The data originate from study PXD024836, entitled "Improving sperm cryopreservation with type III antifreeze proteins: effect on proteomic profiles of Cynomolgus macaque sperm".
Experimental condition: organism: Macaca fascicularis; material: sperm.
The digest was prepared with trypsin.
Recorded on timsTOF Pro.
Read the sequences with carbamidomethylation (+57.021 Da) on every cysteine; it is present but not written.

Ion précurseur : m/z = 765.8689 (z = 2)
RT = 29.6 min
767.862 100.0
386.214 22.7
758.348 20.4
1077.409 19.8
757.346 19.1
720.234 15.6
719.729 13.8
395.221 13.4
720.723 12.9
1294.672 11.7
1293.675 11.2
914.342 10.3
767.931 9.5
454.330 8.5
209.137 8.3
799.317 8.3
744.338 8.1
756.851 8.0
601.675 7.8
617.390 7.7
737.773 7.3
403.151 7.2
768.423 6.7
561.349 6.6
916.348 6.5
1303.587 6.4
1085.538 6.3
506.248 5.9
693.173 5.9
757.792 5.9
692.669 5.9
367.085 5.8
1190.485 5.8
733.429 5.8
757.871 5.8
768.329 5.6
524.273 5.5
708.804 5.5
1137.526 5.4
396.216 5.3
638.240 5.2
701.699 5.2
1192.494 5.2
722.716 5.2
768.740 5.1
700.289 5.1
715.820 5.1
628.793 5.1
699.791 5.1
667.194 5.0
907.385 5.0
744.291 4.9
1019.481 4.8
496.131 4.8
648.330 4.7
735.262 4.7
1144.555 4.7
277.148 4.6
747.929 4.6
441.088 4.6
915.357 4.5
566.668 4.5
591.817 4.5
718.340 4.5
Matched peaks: 395.22 y3 +FTK, 524.27 y4 +E, 799.32 y6 +CD, 914.34 y7 +D, 1077.41 y8 +Y, 1190.49 y9 +L, 1303.59 y10 +L, 454.33 b4, 617.39 b5 +Y, 506.25 y4-18, 756.85 parent-18^2, 757.35 parent-17^2
What it could be: {"KVLLYDCDEFTK": "strong"}
Calculated mass: 1529.7436 Da; Matched intensity: 21%; Cleavages seen: 7 of 11; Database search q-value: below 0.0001; Order not shown by the fragments: K1-V2, C7-D8, F10-K12